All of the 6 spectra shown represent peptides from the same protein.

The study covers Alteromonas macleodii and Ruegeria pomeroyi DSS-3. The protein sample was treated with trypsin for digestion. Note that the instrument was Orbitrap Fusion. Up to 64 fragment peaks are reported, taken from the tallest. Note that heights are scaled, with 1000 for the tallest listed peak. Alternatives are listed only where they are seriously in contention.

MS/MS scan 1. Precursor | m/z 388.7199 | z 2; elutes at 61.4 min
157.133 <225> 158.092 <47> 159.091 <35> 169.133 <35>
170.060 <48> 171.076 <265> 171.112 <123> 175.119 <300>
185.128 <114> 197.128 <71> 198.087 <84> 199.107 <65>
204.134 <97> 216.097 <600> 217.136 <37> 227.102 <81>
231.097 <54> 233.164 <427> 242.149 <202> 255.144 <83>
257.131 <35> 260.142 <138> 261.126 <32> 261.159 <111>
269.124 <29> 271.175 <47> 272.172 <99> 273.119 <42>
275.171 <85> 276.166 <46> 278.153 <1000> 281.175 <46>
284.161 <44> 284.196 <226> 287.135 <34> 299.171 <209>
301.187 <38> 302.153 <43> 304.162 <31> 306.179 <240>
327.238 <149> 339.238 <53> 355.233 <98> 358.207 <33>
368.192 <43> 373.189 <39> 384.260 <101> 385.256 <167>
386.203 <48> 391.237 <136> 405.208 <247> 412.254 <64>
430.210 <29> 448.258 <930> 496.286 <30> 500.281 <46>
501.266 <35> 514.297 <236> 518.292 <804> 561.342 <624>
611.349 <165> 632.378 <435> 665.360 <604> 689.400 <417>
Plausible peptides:
* SGALGIMK [0.99]
Peak labels:
* 278.15 = y2
* 391.24 = y3
* 448.26 = y4
* 561.34 = y5
* 281.18 = y5(2+)
* 632.38 = y6
* 689.40 = y7
* 216.10 = b3
* 386.20 = b5
* 260.14 = y2-18
* 261.13 = y2-17
* 198.09 = b3-18
* 368.19 = b5-18
* 358.21 = a5
* 242.15 = int. GAL
* 284.20 = int. LGI
* 299.17 = int. GALG
* 302.15 = int. GIM
* 355.23 = int. ALGI

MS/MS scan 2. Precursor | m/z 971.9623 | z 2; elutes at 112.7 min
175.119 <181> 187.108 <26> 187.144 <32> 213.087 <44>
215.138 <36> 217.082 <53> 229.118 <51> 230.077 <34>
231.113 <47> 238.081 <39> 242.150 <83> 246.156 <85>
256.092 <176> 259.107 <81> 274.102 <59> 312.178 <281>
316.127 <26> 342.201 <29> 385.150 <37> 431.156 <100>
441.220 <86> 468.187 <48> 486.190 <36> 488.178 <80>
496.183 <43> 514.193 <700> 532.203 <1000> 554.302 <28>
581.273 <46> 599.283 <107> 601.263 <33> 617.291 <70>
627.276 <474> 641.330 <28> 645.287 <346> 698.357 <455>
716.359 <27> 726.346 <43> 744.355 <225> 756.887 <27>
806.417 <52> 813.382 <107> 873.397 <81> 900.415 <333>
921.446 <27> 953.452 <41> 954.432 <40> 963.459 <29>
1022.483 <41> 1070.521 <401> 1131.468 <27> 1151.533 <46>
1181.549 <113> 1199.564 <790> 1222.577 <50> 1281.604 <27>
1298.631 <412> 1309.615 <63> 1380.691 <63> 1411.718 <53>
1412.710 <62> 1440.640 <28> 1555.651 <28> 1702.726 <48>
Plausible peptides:
* (pyro)-QFGDTLVEVASDGSIEHR [0.99]
Peak labels:
* 175.12 = y1
* 312.18 = y2
* 441.22 = y3
* 554.30 = y4
* 641.33 = y5
* 698.36 = y6
* 813.38 = y7
* 900.42 = y8
* 1070.52 = y10
* 1199.56 = y11
* 1298.63 = y12
* 1411.72 = y13
* 756.89 = y14(2+)
* 259.11 = b2
* 316.13 = b3
* 431.16 = b4
* 532.20 = b5
* 645.29 = b6
* 744.36 = b7
* 873.40 = b8
* 954.43 = y9-17
* 1181.55 = y11-18
* 1281.60 = y12-17
* 514.19 = b5-18
* 627.28 = b6-18
* 726.35 = b7-18
* 231.11 = a2
* 617.29 = a6
* 716.36 = a7
* 187.14 = int. TL-28
* 215.14 = int. TL
* 217.08 = int. DT
* 229.12 = int. VE
* 256.09 = int. GDT-18
* 274.10 = int. GDT
* 342.20 = int. LVE
* 1412.71 = y13 13C
Likely interfering peptide: LQFDMSAETDAGVAFDAR (2+, m/z 972.45): b2 242.15, y2 246.16, y8 806.42, y9 921.45, y10 1022.48, y11 1151.53, y14 1440.64, y16 1702.73

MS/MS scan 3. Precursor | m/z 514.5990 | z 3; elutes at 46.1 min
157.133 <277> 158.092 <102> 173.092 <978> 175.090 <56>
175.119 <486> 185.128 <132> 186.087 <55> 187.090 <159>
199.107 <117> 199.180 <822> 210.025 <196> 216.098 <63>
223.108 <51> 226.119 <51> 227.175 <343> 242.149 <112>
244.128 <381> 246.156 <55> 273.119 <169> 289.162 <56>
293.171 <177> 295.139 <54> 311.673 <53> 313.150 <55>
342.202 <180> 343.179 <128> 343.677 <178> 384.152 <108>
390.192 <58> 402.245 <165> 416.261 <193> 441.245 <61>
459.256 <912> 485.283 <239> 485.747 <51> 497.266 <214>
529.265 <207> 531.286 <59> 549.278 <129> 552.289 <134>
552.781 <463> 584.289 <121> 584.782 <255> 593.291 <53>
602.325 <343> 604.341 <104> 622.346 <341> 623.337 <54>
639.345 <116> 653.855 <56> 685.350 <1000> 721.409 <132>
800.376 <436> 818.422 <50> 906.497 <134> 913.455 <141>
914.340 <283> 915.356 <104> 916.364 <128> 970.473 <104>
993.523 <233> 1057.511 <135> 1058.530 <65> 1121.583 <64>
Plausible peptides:
* TAALQSGQVHM(ox)INR [0.99]
Peak labels:
* 175.12 = y1
* 289.16 = y2
* 402.25 = y3
* 549.28 = y4
* 343.68 = y5(2+)
* 913.46 = y7
* 970.47 = y8
* 485.75 = y8(2+)
* 1057.51 = y9
* 529.27 = y9(2+)
* 593.29 = y10(2+)
* 685.35 = y12(2+)
* 173.09 = b2
* 244.13 = b3
* 993.52 = b10
* 497.27 = b10(2+)
* 158.09 = y1-17
* 485.28 = y4-64
* 311.67 = y5-64(2+)
* 721.41 = y6-64
* 1121.58 = y10-64
* 584.29 = y10-18(2+)
* 584.78 = y10-17(2+)
* 226.12 = b3-18
* 273.12 = int. QSG

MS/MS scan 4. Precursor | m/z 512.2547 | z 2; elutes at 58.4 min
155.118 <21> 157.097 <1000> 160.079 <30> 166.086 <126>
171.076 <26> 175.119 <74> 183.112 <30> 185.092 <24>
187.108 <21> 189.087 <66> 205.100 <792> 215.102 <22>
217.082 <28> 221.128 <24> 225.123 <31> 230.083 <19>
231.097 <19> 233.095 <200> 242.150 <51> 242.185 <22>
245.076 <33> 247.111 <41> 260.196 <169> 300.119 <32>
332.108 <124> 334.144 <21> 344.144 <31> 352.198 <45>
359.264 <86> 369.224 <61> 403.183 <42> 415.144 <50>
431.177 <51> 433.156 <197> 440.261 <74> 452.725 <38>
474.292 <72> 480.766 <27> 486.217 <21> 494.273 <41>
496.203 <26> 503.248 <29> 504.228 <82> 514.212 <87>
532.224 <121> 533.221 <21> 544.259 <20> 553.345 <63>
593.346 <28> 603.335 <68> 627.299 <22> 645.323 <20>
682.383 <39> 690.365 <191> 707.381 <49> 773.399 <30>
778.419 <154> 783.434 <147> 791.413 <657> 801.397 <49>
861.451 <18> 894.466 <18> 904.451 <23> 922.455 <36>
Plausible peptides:
* TMTSEDVLK [0.99]
Peak labels:
* 260.20 = y2
* 359.26 = y3
* 474.29 = y4
* 603.34 = y5
* 690.37 = y6
* 791.41 = y7
* 922.46 = y8
* 233.10 = b2
* 334.14 = b3
* 242.19 = y2-18
* 773.40 = y7-18
* 904.45 = y8-18
* 452.73 = y8-18(2+)
* 205.10 = a2
* 503.25 = precursor-18(2+)
* 171.08 = int. TS-18
* 187.11 = int. DV-28
* 189.09 = int. TS
* 215.10 = int. DV
* 217.08 = int. SE
* 245.08 = int. ED
* 332.11 = int. SED
* 344.14 = int. EDV
* 431.18 = int. SEDV
* 433.16 = int. TSED

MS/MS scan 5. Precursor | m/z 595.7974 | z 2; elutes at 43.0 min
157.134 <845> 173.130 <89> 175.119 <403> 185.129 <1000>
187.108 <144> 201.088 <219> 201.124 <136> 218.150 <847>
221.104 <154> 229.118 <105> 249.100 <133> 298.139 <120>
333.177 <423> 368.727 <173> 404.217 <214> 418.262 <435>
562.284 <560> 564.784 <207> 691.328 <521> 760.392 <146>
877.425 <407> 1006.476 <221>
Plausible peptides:
* LAESVEASADAK [0.99]
Peak labels:
* 218.15 = y2
* 333.18 = y3
* 404.22 = y4
* 562.28 = y6
* 691.33 = y7
* 877.43 = y9
* 1006.48 = y10
* 185.13 = b2
* 201.12 = y2-17
* 157.13 = a2
* 187.11 = int. SV
* 201.09 = int. AE
* 229.12 = int. VE

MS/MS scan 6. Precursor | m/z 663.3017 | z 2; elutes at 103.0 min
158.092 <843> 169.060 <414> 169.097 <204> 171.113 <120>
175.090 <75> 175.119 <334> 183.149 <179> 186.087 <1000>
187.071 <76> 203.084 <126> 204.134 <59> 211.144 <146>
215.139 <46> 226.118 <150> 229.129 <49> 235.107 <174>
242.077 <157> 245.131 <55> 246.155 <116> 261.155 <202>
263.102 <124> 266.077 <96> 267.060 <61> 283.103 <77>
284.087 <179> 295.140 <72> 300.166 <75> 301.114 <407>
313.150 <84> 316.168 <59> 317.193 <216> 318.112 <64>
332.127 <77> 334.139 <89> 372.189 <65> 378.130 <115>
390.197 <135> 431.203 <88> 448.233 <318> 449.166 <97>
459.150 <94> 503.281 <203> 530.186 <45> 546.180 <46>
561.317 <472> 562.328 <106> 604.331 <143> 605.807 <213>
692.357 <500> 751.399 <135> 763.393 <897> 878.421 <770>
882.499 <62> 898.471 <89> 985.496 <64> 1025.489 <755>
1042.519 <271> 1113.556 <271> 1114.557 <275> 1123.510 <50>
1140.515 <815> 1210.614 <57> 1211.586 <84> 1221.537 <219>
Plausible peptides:
* NADFDAMLMAAR [0.99]
Peak labels:
* 175.12 = y1
* 246.16 = y2
* 317.19 = y3
* 448.23 = y4
* 561.32 = y5
* 692.36 = y6
* 763.39 = y7
* 878.42 = y8
* 1025.49 = y9
* 1140.52 = y10
* 186.09 = b2
* 301.11 = b3
* 229.13 = y2-17
* 300.17 = y3-17
* 431.20 = y4-17
* 169.06 = b2-17
* 283.10 = b3-18
* 284.09 = b3-17
* 546.18 = b5-17
* 158.09 = a2
* 175.09 = int. AM-28
* 187.07 = int. AD
* 203.08 = int. AM
* 235.11 = int. DF-28
* 245.13 = int. ML
* 263.10 = int. DF
* 316.17 = int. AML
* 318.11 = int. DAM
* 334.14 = int. ADF
* 378.13 = int. DFD
* 449.17 = int. ADFD
Likely interfering peptide: LPAGSFFTLEGGK (2+, m/z 662.35): y2 204.13, b2 211.14, y3 261.16, y4 390.20, y5 503.28, y6 604.33, y7 751.40, y8 898.47, y9 985.50, y10 1042.52, y11 1113.56, y12 1210.61

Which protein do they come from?
Peptide/nickel/opine uptake family ABC transporter, periplasmic substrate-binding protein (SPO2995, Q5LP55, Ruegeria pomeroyi).

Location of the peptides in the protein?
QFGDTLVEVASDGSIEHR (115-132), LAESVEASADAK (133-144), TMTSEDVLK (161-169), SGALGIMK (181-188), TAALQSGQVHMINR (281-294), NADFDAMLMAAR (483-494).

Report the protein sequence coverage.
Coverage: 73 of 558 residues, 13%.